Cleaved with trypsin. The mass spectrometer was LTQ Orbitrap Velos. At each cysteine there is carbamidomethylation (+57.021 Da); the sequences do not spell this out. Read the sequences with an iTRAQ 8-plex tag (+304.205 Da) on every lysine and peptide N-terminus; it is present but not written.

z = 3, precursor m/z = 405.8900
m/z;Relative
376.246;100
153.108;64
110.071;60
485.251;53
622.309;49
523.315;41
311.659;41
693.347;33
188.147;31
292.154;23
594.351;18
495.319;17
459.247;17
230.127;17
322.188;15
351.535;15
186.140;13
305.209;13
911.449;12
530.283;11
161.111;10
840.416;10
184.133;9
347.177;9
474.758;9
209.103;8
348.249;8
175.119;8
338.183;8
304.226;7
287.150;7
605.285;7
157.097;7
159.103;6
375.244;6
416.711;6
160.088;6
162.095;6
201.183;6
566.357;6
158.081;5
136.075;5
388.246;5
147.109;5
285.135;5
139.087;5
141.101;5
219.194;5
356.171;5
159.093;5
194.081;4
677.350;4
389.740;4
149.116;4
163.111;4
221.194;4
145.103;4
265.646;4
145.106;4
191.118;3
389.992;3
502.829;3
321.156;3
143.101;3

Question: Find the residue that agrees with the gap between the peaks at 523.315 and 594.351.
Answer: Difference 71.036, in line with alanine (A) (residue mass 71.037).

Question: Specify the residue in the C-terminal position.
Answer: Tyrosine (Y).

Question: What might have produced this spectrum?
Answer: {"AFAHFRY": "99%"}

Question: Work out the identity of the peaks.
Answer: 110.071 immonium H; 136.075 immonium Y; 209.103 int(AH); 285.135 int(HF); 311.659 y4++; 321.156 y2-NH3; 338.183 y2; 347.177 y5++; 356.171 int(FAH); 376.246 b1; 485.251 y3; 495.319 a2; 523.315 b2; 566.357 a3; 594.351 b3; 605.285 y4-NH3; 622.309 y4; 693.347 y5; 840.416 y6

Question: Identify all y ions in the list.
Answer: y2, y3, y4, y5 and y6.

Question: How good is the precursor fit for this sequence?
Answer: Taking 405.8907 as the calculated m/z, the error equals -1.8 ppm.